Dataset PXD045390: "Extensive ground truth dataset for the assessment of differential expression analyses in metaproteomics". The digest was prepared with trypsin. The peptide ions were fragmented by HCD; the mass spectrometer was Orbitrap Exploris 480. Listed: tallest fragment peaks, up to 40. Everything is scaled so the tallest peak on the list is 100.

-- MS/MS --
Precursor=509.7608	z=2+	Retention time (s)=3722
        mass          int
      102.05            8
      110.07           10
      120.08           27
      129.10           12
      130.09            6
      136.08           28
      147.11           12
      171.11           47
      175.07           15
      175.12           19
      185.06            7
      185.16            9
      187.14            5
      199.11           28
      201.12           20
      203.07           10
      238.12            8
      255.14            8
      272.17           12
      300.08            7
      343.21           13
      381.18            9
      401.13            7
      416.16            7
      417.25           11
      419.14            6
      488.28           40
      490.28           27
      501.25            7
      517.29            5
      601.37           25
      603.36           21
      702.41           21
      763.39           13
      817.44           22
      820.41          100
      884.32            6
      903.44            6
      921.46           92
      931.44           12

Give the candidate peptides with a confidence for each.
PTGC(cam)LFAPR [near certain, 99%]

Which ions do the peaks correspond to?
120.08 -> Imm-F; 171.11 -> a2; 175.12 -> y1; 199.11 -> b2; 238.12 -> b3-H2O; 255.14 -> y2-NH3; 272.17 -> y2; 343.21 -> y3; 416.16 -> b4; 490.28 -> y4; 501.25 -> prec-NH3++; 603.36 -> y5; 763.39 -> y6; 820.41 -> y7; 903.44 -> y8-H2O; 921.46 -> y8